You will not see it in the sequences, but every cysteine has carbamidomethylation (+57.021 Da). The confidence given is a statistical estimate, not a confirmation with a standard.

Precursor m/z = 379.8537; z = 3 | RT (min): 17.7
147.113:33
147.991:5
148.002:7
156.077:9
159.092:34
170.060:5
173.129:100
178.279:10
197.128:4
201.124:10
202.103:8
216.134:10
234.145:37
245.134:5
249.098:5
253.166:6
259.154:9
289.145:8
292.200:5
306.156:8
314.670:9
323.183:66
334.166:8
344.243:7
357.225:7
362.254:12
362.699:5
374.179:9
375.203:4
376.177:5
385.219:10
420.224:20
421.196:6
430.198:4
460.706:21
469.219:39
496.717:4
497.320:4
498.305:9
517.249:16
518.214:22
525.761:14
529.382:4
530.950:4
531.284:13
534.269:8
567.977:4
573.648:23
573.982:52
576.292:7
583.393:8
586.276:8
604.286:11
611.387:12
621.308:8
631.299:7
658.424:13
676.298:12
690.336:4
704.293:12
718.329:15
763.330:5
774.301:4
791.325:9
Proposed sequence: SIRCSNWSK
Confidence in the match: 0.99
Formula: C47H76N16O15S
Calculated mass: 1136.5397 Da
Precursor error: -0.4 ppm
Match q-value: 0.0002
Source protein: Bifunctional 3'-5' exonuclease/ATP-dependent helicase WRN (WRN, Q14191)
Location: 194-202
Organism: Homo sapiens
Neutral mass: 1136.539 Da
Order not shown by the fragments: C4-S5
Marked peaks: y1 147.113 | y2 234.145 | y3 420.224 | y4 534.269 | y7++ 469.219 | y8++ 525.761 | b2 201.124 | b3 357.225 | b5 604.286 | b6 718.329 | y2-H2O 216.134 | y3-NH3++ 202.103 | y7-NH3++ 460.706 | b5-H2O 586.276 | a2 173.129 | a5 576.292 | a6 690.336 | precursor-NH3+++ 374.179 | int RCSN 518.214 | imm(W) 159.092

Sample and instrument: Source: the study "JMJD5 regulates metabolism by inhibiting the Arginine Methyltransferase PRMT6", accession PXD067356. Species in the dataset: Homo sapiens and Mus musculus. Sample details: genotype: JMJD5 catalytically dead mutant. enzyme=trypsin. Mass spectrometer: Orbitrap Fusion Lumos. Fragmentation method: HCD.